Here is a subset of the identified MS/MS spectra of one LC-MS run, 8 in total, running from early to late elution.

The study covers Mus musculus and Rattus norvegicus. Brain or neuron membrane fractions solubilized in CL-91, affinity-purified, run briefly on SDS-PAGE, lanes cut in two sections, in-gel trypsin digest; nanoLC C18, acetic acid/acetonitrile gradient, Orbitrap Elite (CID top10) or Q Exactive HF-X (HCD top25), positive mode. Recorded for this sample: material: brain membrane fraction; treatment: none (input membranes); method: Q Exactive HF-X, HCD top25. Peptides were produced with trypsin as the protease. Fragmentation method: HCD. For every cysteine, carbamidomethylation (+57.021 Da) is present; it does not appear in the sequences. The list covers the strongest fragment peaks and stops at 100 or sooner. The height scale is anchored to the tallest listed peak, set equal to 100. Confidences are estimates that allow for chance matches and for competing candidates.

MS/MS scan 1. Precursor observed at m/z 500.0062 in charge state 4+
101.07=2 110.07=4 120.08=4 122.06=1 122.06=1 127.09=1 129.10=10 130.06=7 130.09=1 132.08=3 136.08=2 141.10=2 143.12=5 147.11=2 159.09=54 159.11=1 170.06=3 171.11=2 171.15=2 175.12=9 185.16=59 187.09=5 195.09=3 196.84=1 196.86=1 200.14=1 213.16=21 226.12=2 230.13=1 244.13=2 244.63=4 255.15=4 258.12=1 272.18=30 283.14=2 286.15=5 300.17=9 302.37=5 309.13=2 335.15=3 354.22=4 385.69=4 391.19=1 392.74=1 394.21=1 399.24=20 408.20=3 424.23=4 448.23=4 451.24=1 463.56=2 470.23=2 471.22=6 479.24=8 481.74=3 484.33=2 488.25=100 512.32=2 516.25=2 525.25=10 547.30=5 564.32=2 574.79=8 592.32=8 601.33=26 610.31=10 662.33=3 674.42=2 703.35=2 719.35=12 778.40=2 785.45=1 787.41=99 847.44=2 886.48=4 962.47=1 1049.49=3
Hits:
1. GHNVALWAVSDKGDVLCR, 0.99
Molecular formula: C86H137N27O26S
Fragment matches:
  110.07 imm. H
  159.09 imm. W
  175.12 y1
  195.09 b2
  309.13 b3
  335.15 y2
  408.20 b4
  424.23 y7^2
  448.23 y3
  451.24 a5
  479.24 b5
  481.74 y8^2
  516.25 y9-H2O^2
  525.25 y9^2
  547.30 y4
  564.32 a6
  574.79 y10^2
  592.32 b6
  610.31 y11^2
  662.33 y5
  703.35 y12^2
  719.35 y6
  778.40 b7
  847.44 y7
  962.47 y8
  1049.49 y9
Probably mixed in: LVWIPSER [z=2] - b2 213.16, y3 391.19, b3 399.24, y4 488.25, b4 512.32, y5 601.33, y6 787.41, y7 886.48

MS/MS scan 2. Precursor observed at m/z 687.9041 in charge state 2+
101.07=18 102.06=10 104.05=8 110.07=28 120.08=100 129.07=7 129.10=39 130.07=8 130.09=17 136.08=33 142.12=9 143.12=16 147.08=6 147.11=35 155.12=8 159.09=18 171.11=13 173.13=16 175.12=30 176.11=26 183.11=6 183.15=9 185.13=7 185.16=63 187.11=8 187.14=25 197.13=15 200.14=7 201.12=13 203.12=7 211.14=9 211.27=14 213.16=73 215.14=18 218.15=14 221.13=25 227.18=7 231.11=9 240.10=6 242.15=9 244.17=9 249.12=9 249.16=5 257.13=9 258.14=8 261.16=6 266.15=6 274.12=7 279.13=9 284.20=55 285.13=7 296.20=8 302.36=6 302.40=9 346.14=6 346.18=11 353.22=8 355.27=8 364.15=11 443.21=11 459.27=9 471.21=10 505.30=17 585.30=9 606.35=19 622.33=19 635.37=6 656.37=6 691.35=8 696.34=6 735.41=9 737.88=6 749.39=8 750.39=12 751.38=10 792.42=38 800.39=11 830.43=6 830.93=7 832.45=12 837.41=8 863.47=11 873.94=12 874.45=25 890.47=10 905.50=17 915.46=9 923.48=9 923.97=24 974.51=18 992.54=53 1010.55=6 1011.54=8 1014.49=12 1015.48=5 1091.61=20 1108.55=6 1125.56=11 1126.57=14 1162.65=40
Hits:
1. VLAVSLWTGSITK, 0.99
Molecular formula: C64H107N15O18
Fragment matches:
  129.10 y1-H2O
  130.09 y1-NH3
  147.11 y1
  159.09 imm. W
  185.16 a2
  213.16 b2
  258.14 internal-AVS
  284.20 b3
  505.30 y5
  606.35 y6
  792.42 y7
  905.50 y8
  992.54 y9
  1091.61 y10
  1162.65 y11

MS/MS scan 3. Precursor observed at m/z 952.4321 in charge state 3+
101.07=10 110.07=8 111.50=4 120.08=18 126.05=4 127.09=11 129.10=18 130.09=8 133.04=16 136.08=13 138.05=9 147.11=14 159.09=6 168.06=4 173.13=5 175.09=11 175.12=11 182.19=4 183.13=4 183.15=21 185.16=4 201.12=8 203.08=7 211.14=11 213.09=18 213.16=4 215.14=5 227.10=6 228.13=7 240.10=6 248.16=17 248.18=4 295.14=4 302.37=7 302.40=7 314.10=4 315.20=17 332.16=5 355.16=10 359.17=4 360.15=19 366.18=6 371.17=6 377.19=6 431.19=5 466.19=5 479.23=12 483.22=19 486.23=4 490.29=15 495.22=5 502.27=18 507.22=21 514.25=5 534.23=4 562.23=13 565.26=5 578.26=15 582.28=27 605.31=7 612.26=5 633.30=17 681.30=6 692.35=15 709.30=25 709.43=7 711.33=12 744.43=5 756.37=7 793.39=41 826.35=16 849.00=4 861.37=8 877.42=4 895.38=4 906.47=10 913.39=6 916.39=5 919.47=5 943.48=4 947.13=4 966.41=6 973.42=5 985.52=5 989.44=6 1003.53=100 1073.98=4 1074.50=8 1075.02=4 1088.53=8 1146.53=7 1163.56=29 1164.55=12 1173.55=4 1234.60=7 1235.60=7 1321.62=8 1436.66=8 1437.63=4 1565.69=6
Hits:
1. AMPDFFPEQQVEDSACPITSDLETK, 0.99
Molecular formula: C123H187N29O45S2
Fragment matches:
  101.07 imm. Q
  120.08 imm. F
  129.10 y1-H2O
  130.09 y1-NH3
  133.04 imm. C(cam)
  147.11 y1
  175.09 a2
  183.15 internal-PI-CO
  203.08 b2
  211.14 internal-PI
  213.09 internal-PD
  215.14 internal-IT
  227.10 internal-PE
  228.13 internal-QV
  248.16 y2
  295.14 internal-FF
  355.16 internal-PEQ
  360.15 internal-PDF
  371.17 internal-CPI
  483.22 internal-PEQQ
  490.29 y4
  502.27 y9^2
  507.22 internal-PDFF
  514.25 internal-PITSD
  534.23 a5
  562.23 b5
  582.28 y10^2
  605.31 y5
  681.30 a6
  692.35 y6
  709.30 b6
  711.33 internal-PEQQVE
  793.39 y7
  906.47 y8
  985.52 y9-H2O
  1003.53 y9
  1073.98 y19^2
  1146.53 y10-NH3
  1163.56 y10
  1164.55 y10 iso1
  1234.60 y11
  1235.60 y11 iso1
  1321.62 y12
  1436.66 y13
  1565.69 y14

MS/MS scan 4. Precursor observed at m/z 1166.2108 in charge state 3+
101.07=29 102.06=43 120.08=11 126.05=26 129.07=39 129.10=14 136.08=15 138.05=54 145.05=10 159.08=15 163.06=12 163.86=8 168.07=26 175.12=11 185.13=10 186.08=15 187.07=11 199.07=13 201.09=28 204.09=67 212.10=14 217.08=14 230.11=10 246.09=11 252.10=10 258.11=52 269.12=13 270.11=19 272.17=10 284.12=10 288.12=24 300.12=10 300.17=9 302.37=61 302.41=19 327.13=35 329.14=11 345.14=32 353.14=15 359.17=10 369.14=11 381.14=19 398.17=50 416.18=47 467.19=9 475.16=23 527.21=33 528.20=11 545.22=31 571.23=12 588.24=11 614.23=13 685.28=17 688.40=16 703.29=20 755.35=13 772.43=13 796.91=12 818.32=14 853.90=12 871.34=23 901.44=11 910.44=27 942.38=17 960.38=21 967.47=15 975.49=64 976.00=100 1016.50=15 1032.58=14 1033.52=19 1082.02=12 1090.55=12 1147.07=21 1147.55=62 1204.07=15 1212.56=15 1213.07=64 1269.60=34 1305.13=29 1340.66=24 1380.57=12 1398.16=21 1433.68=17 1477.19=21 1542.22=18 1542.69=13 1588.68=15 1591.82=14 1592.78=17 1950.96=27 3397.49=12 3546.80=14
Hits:
1. GAESAESADAAIMNNDPNFTETIDESKKEWLI, 0.90
Molecular formula: C149H230N38O57S
Fragment matches:
  101.07 a2
  102.06 imm. E
  120.08 imm. F
  129.07 b2
  230.11 a3
  258.11 b3
  270.11 internal-AES-H2O
  288.12 internal-AES
  327.13 b4-H2O
  329.14 internal-ADAA
  345.14 b4
  359.17 internal-IMN
  398.17 b5-H2O
  416.18 b5
  475.16 internal-MNND
  527.21 b6-H2O
  528.20 b6-H2O iso1
  545.22 b6
  614.23 b7-H2O
  685.28 b8-H2O
  688.40 y5
  703.29 b8
  818.32 b9
  871.34 b10-H2O
  942.38 b11-H2O
  960.38 b11
  975.49 y16^2
  976.00 y16^2 iso1
  1032.58 y8
  1147.07 y19^2
  1204.07 y20-NH3^2
  1212.56 y20^2
  1591.82 y13

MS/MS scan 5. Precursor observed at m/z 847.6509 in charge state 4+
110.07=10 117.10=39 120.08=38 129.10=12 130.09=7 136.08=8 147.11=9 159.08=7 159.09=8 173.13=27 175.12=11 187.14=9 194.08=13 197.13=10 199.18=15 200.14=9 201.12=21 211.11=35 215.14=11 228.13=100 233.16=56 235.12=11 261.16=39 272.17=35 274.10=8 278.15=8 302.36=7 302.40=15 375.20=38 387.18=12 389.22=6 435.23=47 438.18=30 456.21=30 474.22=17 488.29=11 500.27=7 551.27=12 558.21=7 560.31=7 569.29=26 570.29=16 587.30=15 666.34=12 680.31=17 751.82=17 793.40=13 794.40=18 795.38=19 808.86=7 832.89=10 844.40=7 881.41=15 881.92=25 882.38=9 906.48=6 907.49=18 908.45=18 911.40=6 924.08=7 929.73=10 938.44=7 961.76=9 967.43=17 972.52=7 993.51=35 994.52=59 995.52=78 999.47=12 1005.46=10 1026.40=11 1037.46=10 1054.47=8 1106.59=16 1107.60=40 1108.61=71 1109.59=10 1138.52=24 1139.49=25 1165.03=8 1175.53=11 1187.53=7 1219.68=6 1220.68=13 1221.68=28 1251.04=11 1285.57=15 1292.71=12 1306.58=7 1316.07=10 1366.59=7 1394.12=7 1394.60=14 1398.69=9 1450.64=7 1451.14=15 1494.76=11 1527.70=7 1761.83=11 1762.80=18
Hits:
1. VQFILGTEEDEEHVPHELFTELDEICMK, 0.99
Molecular formula: C149H227N35O51S2
Fragment matches:
  110.07 imm. H
  120.08 imm. F
  129.10 y1-H2O
  130.09 y1-NH3
  147.11 y1
  200.14 a2
  211.11 b2-NH3
  228.13 b2
  278.15 y2
  375.20 b3
  389.22 internal-QFI
  438.18 y3
  488.29 b4
  551.27 y4
  680.31 y5
  832.89 y13^2
  881.41 y14^2
  881.92 y14^2 iso1
  929.73 y23^3
  967.43 y24^3
  999.47 y16^2
  1037.46 y8
  1138.52 y9
  1285.57 y10
  1306.58 y21-NH3^2
  1394.12 y23^2
  1394.60 y23^2 iso1
  1398.69 y11
  1450.64 y24^2
  1451.14 y24^2 iso1
  1527.70 b13
  1761.83 y14

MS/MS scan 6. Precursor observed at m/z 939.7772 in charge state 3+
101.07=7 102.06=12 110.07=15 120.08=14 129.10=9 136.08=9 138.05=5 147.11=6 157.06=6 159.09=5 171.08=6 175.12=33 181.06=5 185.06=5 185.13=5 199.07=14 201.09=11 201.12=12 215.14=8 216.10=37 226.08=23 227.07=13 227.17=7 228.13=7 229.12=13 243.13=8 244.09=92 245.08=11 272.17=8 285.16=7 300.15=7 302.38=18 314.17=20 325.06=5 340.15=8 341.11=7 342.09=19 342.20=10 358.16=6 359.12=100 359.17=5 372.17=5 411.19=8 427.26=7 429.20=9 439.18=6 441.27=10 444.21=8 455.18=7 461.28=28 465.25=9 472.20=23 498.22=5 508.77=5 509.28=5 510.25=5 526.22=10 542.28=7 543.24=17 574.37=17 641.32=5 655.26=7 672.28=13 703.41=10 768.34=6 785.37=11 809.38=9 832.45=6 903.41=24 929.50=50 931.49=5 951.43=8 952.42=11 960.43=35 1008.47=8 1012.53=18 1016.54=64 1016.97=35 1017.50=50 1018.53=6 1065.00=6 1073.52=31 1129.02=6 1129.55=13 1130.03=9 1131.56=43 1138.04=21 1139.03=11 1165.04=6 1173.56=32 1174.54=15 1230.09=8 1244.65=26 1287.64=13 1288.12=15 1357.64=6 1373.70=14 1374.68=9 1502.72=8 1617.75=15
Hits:
1. NEDLAELLNGMDEELDSPEELGTKR, 0.99
Molecular formula: C116H189N31O48S
Fragment matches:
  102.06 imm. E
  175.12 y1
  185.13 internal-LA
  201.09 internal-AE
  201.12 internal-DL-CO
  215.14 internal-EL-CO
  216.10 a2
  226.08 b2-H2O
  227.07 b2-NH3
  227.17 internal-LL
  228.13 internal-LN
  229.12 internal-DL
  243.13 internal-EL
  244.09 b2
  245.08 internal-ED
  285.16 internal-LNG
  300.15 internal-DLA
  314.17 internal-LAE
  340.15 internal-EDL-H2O
  341.11 b3-H2O
  342.09 b3-NH3
  358.16 internal-EDL
  359.12 b3
  427.26 internal-LAEL
  429.20 internal-EDLA
  444.21 a4
  455.18 b4-NH3
  461.28 y4
  465.25 y8^2
  472.20 b4
  508.77 y9^2
  509.28 y9^2 iso1
  526.22 b5-NH3
  543.24 b5
  574.37 y5
  655.26 b6-NH3
  672.28 b6
  703.41 y6
  768.34 b7-NH3
  785.37 b7
  809.38 y14^2
  832.45 y7
  903.41 y16^2
  929.50 y8
  951.43 y17-H2O^2
  960.43 y17^2
  1008.47 y18-NH3^2
  1016.54 y9
  1016.97 y18^2
  1065.00 y19-NH3^2
  1073.52 y19^2
  1129.02 y20-H2O^2
  1131.56 y10
  1138.04 y20^2
  1165.04 y21-NH3^2
  1173.56 y21^2
  1230.09 y22^2
  1244.65 y11
  1373.70 y12
  1374.68 y12 iso1
  1502.72 y13
  1617.75 y14

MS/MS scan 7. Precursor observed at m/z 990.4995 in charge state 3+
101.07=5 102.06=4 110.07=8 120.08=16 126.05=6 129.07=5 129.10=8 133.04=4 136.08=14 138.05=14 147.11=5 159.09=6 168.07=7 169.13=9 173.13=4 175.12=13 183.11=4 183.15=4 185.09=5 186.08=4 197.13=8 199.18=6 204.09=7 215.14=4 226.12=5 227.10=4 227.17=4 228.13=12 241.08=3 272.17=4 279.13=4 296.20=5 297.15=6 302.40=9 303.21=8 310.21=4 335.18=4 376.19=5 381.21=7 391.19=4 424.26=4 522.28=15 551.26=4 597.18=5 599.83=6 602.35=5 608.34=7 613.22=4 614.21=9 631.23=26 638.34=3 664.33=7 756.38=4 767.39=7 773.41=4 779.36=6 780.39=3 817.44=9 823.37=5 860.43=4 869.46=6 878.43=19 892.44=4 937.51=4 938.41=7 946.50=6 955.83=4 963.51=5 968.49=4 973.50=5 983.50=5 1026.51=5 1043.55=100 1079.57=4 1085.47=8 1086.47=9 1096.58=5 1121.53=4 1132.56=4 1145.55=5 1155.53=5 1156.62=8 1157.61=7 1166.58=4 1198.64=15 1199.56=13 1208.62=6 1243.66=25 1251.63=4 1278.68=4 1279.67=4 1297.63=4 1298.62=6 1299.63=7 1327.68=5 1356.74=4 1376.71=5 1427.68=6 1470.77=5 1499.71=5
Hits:
1. DTNDNAPMFPSPVINISIPENTLINSR, 0.90
Molecular formula: C128H205N35O44S
Fragment matches:
  102.06 imm. E
  120.08 imm. F
  175.12 y1
  310.21 internal-PVI
  376.19 y3
  381.21 internal-PSPV
  424.26 internal-PVIN
  522.28 y9^2
  602.35 y5
  608.34 internal-PSPVIN
  613.22 b6-H2O
  614.21 b6-NH3
  631.23 b6
  817.44 y7
  946.50 y8
  973.50 y18-H2O^2
  1026.51 y9-NH3
  1043.55 y9
  1085.47 b10-H2O
  1086.47 b10-H2O iso1
  1156.62 y10
  1243.66 y11
  1356.74 y12
  1427.68 y26^2
  1470.77 y13
  1499.71 b14

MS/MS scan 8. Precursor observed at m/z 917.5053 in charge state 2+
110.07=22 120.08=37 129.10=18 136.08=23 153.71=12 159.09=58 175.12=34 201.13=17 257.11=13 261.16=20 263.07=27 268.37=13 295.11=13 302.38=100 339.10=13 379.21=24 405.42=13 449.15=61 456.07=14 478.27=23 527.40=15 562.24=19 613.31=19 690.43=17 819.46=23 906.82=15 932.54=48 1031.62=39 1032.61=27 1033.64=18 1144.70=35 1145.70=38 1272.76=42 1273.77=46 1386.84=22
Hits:
1. M(+15.99)DWLQLVLEVLVFGR, 0.99
Molecular formula: C86H136N20O22S
Fragment matches:
  120.08 imm. F
  159.09 imm. W
  175.12 y1
  263.07 b2
  379.21 y3
  449.15 b3
  478.27 y4
  562.24 b4
  690.43 y6
  819.46 y7
  932.54 y8
  1031.62 y9
  1144.70 y10
  1145.70 y10 iso1
  1272.76 y11
  1273.77 y11 iso1